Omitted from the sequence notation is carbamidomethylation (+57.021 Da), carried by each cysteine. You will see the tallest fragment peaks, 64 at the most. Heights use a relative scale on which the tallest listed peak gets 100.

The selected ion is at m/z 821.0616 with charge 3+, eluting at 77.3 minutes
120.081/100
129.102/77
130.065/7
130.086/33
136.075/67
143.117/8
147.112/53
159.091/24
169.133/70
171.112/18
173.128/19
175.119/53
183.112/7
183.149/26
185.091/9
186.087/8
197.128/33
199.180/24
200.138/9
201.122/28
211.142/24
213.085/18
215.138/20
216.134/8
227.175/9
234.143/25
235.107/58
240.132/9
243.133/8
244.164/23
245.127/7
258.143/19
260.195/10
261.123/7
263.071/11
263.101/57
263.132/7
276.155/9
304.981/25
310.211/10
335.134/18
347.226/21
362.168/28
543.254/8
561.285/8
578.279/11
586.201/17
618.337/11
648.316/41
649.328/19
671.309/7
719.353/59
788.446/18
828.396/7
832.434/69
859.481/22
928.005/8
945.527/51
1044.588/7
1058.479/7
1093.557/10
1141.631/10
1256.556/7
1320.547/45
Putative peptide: IPFYGSYTEM[Oxidation]DPVIIASEGVEK (secure)
Modifications: oxidation on M10
Molecular formula: C112H169N23O37S
Calculated monoisotopic mass: 2460.1770 Da
Cleavages seen: 12 of 21
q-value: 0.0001
Observed mass: 2460.163 Da
Residues whose order the peaks leave open: I1-P2, F3-Y7, T8-E9, M10-D11, E18-V20
Ion assignments:
147.112 y1
276.155 y2
561.285 y5
648.316 y6
719.353 y7
832.434 y8
945.527 y9
1044.588 y10
1141.631 y11
211.142 b2
828.396 b7
1058.479 b9
1320.547 b11
129.102 y1-H2O
130.086 y1-NH3
258.143 y2-H2O
183.149 a2
169.133 int. PV-CO
185.091 int. DP-CO
197.128 int. PV
199.180 int. II-CO
213.085 int. DP
227.175 int. II
245.127 int. PF
263.071 int. M[Oxidation]D
310.211 int. PVI
120.081 immonium F
136.075 immonium Y

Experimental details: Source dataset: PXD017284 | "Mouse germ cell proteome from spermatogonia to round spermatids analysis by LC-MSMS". In terms of species, the sample is from Mus musculus. The sample: material: male germ cells; fraction: fraction 2. The digesting enzyme was trypsin. Setup: Q Exactive HF, HCD.